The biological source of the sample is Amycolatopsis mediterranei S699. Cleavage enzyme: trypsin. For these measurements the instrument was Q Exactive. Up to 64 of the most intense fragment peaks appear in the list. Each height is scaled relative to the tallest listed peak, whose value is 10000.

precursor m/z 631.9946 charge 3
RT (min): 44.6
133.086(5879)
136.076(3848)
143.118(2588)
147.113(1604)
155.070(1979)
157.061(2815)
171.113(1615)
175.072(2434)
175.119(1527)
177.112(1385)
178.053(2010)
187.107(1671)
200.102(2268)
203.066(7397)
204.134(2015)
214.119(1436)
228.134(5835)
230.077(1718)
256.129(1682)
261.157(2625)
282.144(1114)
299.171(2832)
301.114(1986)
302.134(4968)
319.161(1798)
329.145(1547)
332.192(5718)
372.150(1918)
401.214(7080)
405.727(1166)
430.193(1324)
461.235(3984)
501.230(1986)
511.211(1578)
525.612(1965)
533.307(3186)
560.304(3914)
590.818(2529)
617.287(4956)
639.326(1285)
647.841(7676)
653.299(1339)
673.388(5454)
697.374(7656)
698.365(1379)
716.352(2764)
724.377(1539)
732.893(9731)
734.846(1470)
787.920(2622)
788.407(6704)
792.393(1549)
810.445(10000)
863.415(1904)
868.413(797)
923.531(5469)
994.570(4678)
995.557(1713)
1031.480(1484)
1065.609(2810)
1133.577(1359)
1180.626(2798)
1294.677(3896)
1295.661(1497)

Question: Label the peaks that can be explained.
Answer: 147.11 = y1, 204.13 = y2, 261.16 = y3, 332.19 = y4, 461.24 = y5, 560.30 = y6, 673.39 = y7, 810.45 = y8, 405.73 = y8^2+, 923.53 = y9, 994.57 = y10, 1065.61 = y11, 533.31 = y11^2+, 1180.63 = y12, 590.82 = y12^2+, 1294.68 = y13, 647.84 = y13^2+, 697.37 = y14^2+, 732.89 = y15^2+, 203.07 = b2, 302.13 = b3, 430.19 = b4, 501.23 = b5, 187.11 = y2-NH3, 639.33 = y13-NH3^2+, 724.38 = y15-NH3^2+, 787.92 = y16-H2O^2+, 788.41 = y16-NH3^2+, 175.07 = a2, 143.12 = AV-CO internal, 171.11 = AV internal, 200.10 = QA internal, 214.12 = VN internal, 228.13 = VQ internal, 230.08 = ND internal, 299.17 = VQA internal, 301.11 = NDA internal, 329.15 = VND internal, 372.15 = NDAA internal

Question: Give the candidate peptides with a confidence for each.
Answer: SDVQAVNDAALHLVEAGGK (confidence 99%)
Another precursor seems to contribute: FDKGYISGYFVTDPER (3+), giving 175.12 = y1, 401.21 = y3, 617.29 = y5, 716.35 = y6, 1031.48 = b9